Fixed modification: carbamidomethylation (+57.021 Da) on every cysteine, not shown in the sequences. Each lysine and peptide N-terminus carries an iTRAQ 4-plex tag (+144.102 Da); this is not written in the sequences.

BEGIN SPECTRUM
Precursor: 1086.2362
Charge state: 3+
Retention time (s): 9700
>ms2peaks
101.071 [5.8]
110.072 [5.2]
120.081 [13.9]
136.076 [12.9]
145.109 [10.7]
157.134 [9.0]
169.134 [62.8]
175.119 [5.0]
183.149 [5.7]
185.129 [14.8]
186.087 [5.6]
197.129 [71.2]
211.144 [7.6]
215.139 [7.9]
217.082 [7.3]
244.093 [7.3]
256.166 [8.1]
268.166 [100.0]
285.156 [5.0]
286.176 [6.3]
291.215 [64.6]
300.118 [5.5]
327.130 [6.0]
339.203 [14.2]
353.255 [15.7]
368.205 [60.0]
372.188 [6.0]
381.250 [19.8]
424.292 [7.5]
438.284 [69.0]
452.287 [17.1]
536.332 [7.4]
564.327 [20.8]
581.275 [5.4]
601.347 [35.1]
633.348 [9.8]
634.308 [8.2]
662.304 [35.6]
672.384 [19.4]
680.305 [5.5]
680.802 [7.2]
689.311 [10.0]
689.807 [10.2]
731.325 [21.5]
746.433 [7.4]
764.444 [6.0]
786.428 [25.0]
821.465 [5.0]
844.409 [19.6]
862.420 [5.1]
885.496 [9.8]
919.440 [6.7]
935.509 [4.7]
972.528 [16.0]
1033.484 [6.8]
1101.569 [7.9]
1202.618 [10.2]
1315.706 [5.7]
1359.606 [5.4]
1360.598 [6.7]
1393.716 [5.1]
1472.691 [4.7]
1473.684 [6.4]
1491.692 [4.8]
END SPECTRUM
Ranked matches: {"GPS[Phospho]PVSLGNQDTLPVAIALTESVNAYFK": "high, 99%"}
Modifications: phosphorylation on S3
Error: +6.0 ppm
Matched intensity: 87%
Bonds covered: 14 of 27
From protein: F-BAR domain only protein 2 (Fcho2, Q3UQN2)
Protein positions: 530-557
Species: Mus musculus
Measured neutral mass: 3255.687 Da
Stretches of unproven order: G1-V5, S6-L7, Q10-A18
What each peak is:
  291.215 y1
  438.284 y2
  601.347 y3
  672.384 y4
  786.428 y5
  885.496 y6
  972.528 y7
  1101.569 y8
  1202.618 y9
  1315.706 y10
  662.304 b5
  862.420 b7
  919.440 b8
  1033.484 b9
  368.205 b3-H3PO4
  564.327 b5-H3PO4
  731.325 b6-H2O
  764.444 b7-H3PO4
  844.409 b7-H2O
  821.465 b8-H3PO4
  935.509 b9-H3PO4
  1359.606 b12-H2O
  1360.598 b12-NH3
  1472.691 b13-H2O
  1473.684 b13-NH3
  634.308 a5
  157.134 int. AI-CO
  169.134 int. PV-CO
  183.149 int. LP-CO
  185.129 int. AI
  186.087 int. NA
  197.129 int. PV
  211.144 int. LP
  215.139 int. TL
  217.082 int. DT
  244.093 int. QD
  256.166 int. AIA
  268.166 int. PVA
  285.156 int. LGN
  286.176 int. ALT
  372.188 int. SLGN
  381.250 int. LPVA
  452.287 int. PVAIA
  101.071 Imm-Q
  120.081 Imm-F
  136.076 Imm-Y
  145.109 tag ion

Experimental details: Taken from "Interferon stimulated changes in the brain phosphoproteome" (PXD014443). The biological material was derived from Mus musculus. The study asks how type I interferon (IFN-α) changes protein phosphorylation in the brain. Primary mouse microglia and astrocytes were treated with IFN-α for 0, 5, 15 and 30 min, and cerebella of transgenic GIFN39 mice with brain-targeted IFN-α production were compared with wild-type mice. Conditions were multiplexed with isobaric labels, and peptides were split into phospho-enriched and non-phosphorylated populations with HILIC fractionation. Experimental condition: material: primary astrocytes; extract: singly phosphorylated peptides; fraction: 2. Proteolysis was carried out with trypsin. Run on Q Exactive.